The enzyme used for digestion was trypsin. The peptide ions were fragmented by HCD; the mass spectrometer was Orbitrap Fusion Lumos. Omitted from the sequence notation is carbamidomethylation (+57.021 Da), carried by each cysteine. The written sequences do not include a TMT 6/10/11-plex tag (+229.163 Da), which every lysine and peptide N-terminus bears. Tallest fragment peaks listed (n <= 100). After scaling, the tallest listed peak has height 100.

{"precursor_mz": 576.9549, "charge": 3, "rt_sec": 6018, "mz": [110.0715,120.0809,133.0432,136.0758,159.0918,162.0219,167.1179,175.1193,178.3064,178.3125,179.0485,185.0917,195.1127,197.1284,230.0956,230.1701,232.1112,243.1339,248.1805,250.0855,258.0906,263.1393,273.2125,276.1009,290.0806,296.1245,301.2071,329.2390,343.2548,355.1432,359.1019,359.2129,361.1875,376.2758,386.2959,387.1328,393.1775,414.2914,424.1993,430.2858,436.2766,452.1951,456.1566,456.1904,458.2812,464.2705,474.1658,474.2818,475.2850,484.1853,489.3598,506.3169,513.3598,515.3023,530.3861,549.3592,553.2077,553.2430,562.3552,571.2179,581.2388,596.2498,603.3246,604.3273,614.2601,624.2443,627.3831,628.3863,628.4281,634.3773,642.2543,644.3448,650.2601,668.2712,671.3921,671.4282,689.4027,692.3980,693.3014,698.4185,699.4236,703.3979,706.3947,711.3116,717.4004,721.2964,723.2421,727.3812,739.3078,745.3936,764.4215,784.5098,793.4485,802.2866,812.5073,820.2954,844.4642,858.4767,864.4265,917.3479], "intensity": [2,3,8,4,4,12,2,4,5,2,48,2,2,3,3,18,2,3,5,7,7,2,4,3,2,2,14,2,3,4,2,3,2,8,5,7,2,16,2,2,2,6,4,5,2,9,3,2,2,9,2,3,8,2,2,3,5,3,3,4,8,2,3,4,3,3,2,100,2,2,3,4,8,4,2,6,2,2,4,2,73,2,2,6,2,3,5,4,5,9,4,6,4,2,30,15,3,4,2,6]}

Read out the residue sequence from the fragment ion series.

For the precursor at m/z 576.9549 in charge state 3+, the neutral mass is 1727.843 Da.

y ladder, read from the C-terminal end, beginning with water plus a proton (19.018):
y1 179.0485: +160.0307 = C(+57.02)
y2 250.0855: +71.0370 = A
y? 723.2421: +473.1566 = residues not identified by this step
y? 820.2954: +97.0533 = P
y? 917.3479: +97.0525 = P
The last y ion falls 811.50 short of MH+, which corresponds to residues not identified by this step

Series: b; read from: N-terminus; start: a proton (1.007):
b1 301.2071: +300.1998 = A with the terminal +229.16
b2 414.2914: +113.0843 = L/I
b3 513.3598: +99.0684 = V
b4 628.3863: +115.0265 = D
b5 699.4236: +71.0373 = A
b6 812.5073: +113.0837 = L/I

The steps fix ALVDALPP<gap 473.1566>AC, where a mass stands for residues that they leave open. Read L as L or I.

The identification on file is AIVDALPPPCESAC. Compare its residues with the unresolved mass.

PC[+57.0215]ES weighs 473.158, for the gap of 473.1566.
Peptide mass: 1727.843 Da (calculated).

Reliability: very high, 99%
Labelled peaks:
133.0432 → immonium C(cam)
167.1179 → int PP-CO
179.0485 → y1
195.1127 → int PP
230.0956 → int PC-CO
230.1701 → tag ion
250.0855 → y2
258.0906 → int PC
273.2125 → a1
290.0806 → int CE
301.2071 → b1
355.1432 → int PPC
386.2959 → a2
387.1328 → int PCE
414.2914 → b2
452.1951 → int PPPC
474.1658 → int PCES
484.1853 → int PPCE
513.3598 → b3
571.2179 → int PPCES
581.2388 → int PPPCE
628.3863 → b4
642.2543 → int PPCESA
668.2712 → int PPPCES
671.4282 → a5
699.4236 → b5
723.2421 → y6
784.5098 → a6
802.2866 → y7-H2O
812.5073 → b6
820.2954 → y7
917.3479 → y8